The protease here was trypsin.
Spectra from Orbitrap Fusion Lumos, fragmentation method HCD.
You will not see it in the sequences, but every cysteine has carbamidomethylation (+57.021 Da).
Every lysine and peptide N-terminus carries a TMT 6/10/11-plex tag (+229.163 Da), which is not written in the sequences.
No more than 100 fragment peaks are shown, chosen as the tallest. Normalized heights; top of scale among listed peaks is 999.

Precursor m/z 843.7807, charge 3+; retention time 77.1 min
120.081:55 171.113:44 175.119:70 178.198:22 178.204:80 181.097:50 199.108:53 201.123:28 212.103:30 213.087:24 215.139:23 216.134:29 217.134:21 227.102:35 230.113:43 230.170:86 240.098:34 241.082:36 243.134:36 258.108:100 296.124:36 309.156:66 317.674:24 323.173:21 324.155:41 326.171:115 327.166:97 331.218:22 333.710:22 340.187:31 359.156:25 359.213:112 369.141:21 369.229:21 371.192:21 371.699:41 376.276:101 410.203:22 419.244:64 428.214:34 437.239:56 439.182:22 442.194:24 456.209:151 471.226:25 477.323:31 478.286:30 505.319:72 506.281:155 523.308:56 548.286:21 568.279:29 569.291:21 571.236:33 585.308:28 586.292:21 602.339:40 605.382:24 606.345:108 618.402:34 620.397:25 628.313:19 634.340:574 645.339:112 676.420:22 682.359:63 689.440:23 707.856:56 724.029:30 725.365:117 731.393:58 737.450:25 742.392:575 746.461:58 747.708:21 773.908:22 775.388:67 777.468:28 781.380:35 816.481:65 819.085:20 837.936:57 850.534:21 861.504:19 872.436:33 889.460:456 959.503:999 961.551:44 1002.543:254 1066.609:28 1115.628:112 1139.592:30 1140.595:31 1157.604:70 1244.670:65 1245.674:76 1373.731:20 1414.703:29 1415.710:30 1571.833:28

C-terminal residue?
R (arginine).

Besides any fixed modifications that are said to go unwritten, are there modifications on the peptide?
Modifications to report: none.

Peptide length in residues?
It contains 19 residues.

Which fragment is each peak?
120.08 Imm-F | 171.11 int. PT-CO | 175.12 y1 | 181.10 int. PT-H2O | 199.11 int. PT | 212.10 int. TQ-H2O | 213.09 int. DP | 215.14 int. EL-CO | 227.10 int. PE | 230.11 int. TQ | 230.17 cleaved tag | 240.10 int. QE-H2O | 243.13 int. EL | 258.11 int. QE | 309.16 int. PTQ-H2O | 323.17 y5²⁺ | 324.16 int. PPE | 326.17 int. PLD | 327.17 int. PTQ | 331.22 a1 | 340.19 int. PEL | 359.16 int. TQE | 359.21 b1 | 371.19 int. QEL | 371.70 y6²⁺ | 419.24 y3 | 437.24 int. PPEL | 442.19 int. DPTQ | 456.21 int. PTQE | 471.23 int. FPPE | 478.29 a2 | 506.28 b2 | 548.29 y4 | 568.28 int. PPELM | 569.29 int. PTQEL | 606.35 a3 | 628.31 y5-NH3 | 634.34 b3 | 645.34 y5 | 725.37 y6-NH3 | 731.39 b4 | 742.39 y6 | 872.44 y7-NH3 | 889.46 y7 | 959.50 b6 | 1002.54 y8 | 1115.63 y9 | 1139.59 b8-H2O | 1140.60 b8-H2O isotope | 1157.60 b8 | 1244.67 y10 | 1245.67 y10 isotope | 1414.70 b10 | 1415.71 b10 isotope

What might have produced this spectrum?
EFQPLDPTQELIFPPELMR
Probability correct: 99%
Other contenders: none

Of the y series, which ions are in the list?
y1, y3, y4, y5, y6, y7, y8, y9 and y10.

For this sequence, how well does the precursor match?
Taking 843.7802 as the calculated m/z, the error equals +0.6 ppm.

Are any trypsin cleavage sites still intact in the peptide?
It has none.